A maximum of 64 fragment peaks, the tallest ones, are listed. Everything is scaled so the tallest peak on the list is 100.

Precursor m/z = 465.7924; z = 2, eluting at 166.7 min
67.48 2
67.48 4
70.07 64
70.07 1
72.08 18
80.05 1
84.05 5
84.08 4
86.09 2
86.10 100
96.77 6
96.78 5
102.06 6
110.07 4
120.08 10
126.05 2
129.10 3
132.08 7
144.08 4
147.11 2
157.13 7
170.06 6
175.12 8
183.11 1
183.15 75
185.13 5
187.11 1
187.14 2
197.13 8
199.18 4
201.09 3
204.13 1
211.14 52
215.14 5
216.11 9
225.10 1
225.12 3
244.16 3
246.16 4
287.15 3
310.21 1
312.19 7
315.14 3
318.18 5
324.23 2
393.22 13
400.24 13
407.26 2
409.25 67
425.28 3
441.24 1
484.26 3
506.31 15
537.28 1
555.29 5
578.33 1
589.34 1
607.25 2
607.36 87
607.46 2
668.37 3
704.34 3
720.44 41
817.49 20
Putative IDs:
#1 LPITLFAR (prob. 0.99)
Modified residues: none
Molecular formula: C45H75N11O10
Precursor mass error: +0.4 ppm
Share of listed intensity explained: 79%
Bond coverage: 7 of 7
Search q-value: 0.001
Residues the ladder does not order: none
Peak annotations: imm. P 70.07, imm. L/I 86.10, imm. F 120.08, y1+ 175.12, a2+ 183.15, internal IT-CO 187.14, internal IT-H2O 197.13, b2+ 211.14, internal IT 215.14, y2+ 246.16, internal PIT 312.19, b3+ 324.23, y3+ 393.22, y7-H2O++ 400.24, b4-H2O+ 407.26, y7++ 409.25, b4+ 425.28, y4+ 506.31, y5-H2O+ 589.34, y5+ 607.36, y6+ 720.44, y7+ 817.49

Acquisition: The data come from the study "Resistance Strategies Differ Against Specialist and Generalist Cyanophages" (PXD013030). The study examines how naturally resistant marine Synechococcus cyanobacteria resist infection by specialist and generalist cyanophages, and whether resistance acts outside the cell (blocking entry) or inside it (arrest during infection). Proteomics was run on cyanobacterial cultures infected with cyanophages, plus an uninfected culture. Protease used: trypsin. Instrument used: Q Exactive. Fragmentation used: HCD.